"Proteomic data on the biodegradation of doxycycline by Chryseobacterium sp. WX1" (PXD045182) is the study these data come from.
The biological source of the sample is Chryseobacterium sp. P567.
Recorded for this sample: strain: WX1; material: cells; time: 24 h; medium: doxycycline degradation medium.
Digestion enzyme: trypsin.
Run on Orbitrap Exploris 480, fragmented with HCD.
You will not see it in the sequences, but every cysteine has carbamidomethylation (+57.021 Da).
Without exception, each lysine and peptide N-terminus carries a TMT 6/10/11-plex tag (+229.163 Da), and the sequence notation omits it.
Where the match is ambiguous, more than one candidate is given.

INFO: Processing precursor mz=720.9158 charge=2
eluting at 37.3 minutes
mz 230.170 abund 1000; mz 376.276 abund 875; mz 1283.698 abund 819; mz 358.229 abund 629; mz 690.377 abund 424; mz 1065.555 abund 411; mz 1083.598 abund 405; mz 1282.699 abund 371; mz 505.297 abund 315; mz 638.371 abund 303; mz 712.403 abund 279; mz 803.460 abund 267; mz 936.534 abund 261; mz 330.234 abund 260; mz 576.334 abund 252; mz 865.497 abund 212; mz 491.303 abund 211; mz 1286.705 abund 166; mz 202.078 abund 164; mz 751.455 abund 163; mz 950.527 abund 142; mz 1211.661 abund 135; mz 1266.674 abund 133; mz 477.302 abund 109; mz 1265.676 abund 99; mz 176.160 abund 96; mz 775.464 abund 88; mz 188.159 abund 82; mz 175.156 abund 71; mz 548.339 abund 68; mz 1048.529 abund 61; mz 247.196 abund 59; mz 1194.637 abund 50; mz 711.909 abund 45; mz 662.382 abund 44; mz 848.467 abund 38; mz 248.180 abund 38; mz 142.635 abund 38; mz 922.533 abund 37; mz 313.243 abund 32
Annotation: y1 at 376.276, y2 at 491.303, y3 at 638.371, y4 at 751.455, y5 at 865.497, y6 at 936.534, y7 at 1083.598, b1 at 358.229, b2 at 505.297, b3 at 576.334, b4 at 690.377, b5 at 803.460, b6 at 950.527, b7 at 1065.555, y5-NH3 at 848.467, b7-NH3 at 1048.529, a1 at 330.234, a2 at 477.302, a3 at 548.339, a4 at 662.382, a5 at 775.464, a6 at 922.533, precursor-H2O 2+ at 711.909, precursor-NH3 2+ at 712.403, tag ion at 230.170
Proposed peptides: {"QFANLFDK": "99%"}
Chemical formula: C62[13C]8H107N13[15N]2O17
Theoretical neutral mass: 1439.8178 Da
Bonds covered: 7 of 7
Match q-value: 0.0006
Observed mass: 1439.817 Da
Stretches of unproven order: none